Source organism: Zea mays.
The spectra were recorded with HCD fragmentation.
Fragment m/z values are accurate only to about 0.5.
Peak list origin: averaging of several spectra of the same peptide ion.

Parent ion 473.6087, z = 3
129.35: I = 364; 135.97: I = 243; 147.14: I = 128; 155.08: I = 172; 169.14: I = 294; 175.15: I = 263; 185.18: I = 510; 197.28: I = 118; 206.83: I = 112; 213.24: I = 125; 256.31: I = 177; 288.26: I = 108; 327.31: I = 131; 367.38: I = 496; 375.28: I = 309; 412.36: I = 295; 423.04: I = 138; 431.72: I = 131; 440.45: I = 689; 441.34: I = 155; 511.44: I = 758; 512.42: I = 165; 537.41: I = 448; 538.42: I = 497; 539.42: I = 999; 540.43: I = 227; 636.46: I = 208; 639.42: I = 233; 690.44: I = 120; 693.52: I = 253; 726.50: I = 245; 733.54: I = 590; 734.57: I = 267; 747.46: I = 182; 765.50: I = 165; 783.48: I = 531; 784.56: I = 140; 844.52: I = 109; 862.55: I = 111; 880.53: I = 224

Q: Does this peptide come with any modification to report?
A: Modifications to report: none.

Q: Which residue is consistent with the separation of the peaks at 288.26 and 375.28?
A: Measured gap 87.02 versus residue mass 87.03: a match to serine (S).

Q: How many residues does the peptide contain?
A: Length: 13 residues.

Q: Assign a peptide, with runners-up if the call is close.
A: LRGLVPGSTYSIR
Confidence: 0.99

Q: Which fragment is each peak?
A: y1 = 175.15; y2 = 288.26; b3 = 327.31; y3 = 375.28; a4 = 412.36; b4 = 440.45; a5 = 511.44; y4 = 538.42; b5 = 539.42; b5 iso1 = 540.43; b6 = 636.46; y5 = 639.42; b7 = 693.52; y6 = 726.50; y7-H2O = 765.50; y7 = 783.48; y7 iso1 = 784.56; y8-H2O = 862.55; y8 = 880.53